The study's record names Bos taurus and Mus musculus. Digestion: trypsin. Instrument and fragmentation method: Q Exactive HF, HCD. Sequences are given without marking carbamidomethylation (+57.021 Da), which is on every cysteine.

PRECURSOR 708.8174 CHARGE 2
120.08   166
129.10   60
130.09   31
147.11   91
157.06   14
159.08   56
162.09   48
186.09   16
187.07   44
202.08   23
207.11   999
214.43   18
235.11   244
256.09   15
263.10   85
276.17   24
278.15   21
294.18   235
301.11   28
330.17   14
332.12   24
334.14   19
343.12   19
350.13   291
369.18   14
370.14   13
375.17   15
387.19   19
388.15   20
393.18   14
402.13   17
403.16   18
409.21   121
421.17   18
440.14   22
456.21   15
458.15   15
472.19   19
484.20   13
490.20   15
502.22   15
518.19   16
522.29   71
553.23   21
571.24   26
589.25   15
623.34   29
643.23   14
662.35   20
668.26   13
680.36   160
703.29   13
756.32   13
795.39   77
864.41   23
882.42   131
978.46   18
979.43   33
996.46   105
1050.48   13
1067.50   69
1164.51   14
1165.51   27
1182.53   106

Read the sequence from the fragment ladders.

The uncharged mass of the precursor at m/z 708.8174 (2+) is 1415.620 Da.

The y-ion series, read from the C-terminus, with a start of 19.018 (water plus a proton):
y1 147.11: +128.09 = K
y2 294.18: +147.07 = F
y3 409.21: +115.03 = D
y4 522.29: +113.08 = L/I
y5 623.34: +101.05 = T
y6 680.36: +57.02 = G
y7 795.39: +115.03 = D
y8 882.42: +87.03 = S
y9 996.46: +114.04 = N
y10 1067.50: +71.04 = A
y11 1182.53: +115.03 = D
MH+ minus the last y ion: 234.10 = perhaps A + Y, or F + S, or H + P (order unknown)

Start at 1.007 (a proton) and follow the b series from the N-terminus:
b2 235.11: +234.10 = perhaps A + Y, or F + S, or H + P (order unknown)
b3 350.13: +115.02 = D
b4 421.17: +71.04 = A

The steps fix <gap 234.10>DANSDGTLDFK, where a mass stands for residues that they leave open. Leu and Ile weigh the same, so both are written L.

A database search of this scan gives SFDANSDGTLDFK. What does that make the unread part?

The gap of 234.10 is SF, calculated 234.100.
Total: 1415.620 Da calculated, 1415.620 Da from the precursor.

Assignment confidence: 99%
Assignments: {"immonium F": 120.08, "y1-H2O": 129.10, "y1-NH3": 130.09, "y1": 147.11, "int. GT": 159.08, "int. AN": 186.09, "int. DA": 187.07, "int. NS": 202.08, "a2": 207.11, "b2": 235.11, "int. FD": 263.10, "y2-H2O": 276.17, "y2": 294.18, "int. DAN": 301.11, "int. TLD": 330.17, "b3-H2O": 332.12, "int. FDA": 334.14, "b3": 350.13, "int. DGTL": 387.19, "int. DANS": 388.15, "a4": 393.18, "b4-H2O": 403.16, "y3": 409.21, "b4": 421.17, "b5-NH3": 518.19, "y4": 522.29, "y5": 623.34, "y6-H2O": 662.35, "y6": 680.36, "y7": 795.39, "y8-H2O": 864.41, "y8": 882.42, "y9-H2O": 978.46, "y9-NH3": 979.43, "y9": 996.46, "y10-NH3": 1050.48, "y10": 1067.50, "y11-H2O": 1164.51, "y11-NH3": 1165.51, "y11": 1182.53}